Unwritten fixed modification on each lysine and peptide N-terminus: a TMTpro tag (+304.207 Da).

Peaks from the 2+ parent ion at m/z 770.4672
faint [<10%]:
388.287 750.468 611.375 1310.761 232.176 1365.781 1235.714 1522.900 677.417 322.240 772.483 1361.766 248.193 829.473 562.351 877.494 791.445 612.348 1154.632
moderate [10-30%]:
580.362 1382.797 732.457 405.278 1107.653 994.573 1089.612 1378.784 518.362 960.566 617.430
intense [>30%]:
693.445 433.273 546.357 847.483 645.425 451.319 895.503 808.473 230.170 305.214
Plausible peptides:
  QLVSN(+0.98)LEK (confidence 65%)
  QIVSN(+0.98)LEK (confidence 35%)
Mass alone cannot separate the I and L versions.
Observed mass: 1538.920 Da
Assigned peaks (best match): 305.214 = cleaved tag; 405.278 = a(1); 433.273 = b(1); 451.319 = y(1); 518.362 = a(2); 546.357 = b(2); 562.351 = y(2)-H2O; 580.362 = y(2); 617.430 = a(3); 645.425 = b(3); 693.445 = y(3); 732.457 = b(4); 791.445 = y(4)-NH3; 808.473 = y(4); 829.473 = b(5)-H2O; 847.483 = b(5); 877.494 = y(5)-H2O; 895.503 = y(5); 960.566 = b(6); 994.573 = y(6); 1089.612 = b(7); 1107.653 = y(7)

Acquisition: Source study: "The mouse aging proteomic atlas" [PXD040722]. The material is from Mus musculus. Sample conditions: strain: C57BL/6J; genotype: wild type; mixed in run: ages 6, 15, 24 and 30 months. The sample was digested using trypsin. MS/MS acquired on Orbitrap Fusion Lumos.